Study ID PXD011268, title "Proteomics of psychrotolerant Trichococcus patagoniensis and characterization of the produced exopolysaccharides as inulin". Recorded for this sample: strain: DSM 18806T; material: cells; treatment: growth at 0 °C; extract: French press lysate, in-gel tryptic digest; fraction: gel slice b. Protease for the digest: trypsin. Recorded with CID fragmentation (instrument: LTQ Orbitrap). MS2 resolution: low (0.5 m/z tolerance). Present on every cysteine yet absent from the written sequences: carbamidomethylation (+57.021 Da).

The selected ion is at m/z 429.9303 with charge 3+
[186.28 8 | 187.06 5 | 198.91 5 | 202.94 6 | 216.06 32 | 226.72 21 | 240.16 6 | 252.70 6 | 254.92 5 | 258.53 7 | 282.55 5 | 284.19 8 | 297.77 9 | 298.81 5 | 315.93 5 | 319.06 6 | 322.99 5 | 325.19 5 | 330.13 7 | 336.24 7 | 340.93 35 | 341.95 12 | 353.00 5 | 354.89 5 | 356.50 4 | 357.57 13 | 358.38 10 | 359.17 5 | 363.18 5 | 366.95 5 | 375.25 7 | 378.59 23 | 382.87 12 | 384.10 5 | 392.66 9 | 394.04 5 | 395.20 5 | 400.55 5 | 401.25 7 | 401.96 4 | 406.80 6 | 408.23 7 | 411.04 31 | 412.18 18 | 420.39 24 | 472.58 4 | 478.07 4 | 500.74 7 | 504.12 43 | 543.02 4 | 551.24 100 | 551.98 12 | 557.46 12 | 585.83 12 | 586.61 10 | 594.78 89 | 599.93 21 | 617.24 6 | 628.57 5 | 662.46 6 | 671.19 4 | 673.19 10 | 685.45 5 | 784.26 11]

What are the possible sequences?
VSIDKQLPFIK
Posterior probability: 98%

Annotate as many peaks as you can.
y4	504.12
y9++	551.24
y10++	594.78
b7++	392.66
y10-H2O++	585.83

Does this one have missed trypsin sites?
Uncut after K5; total 1.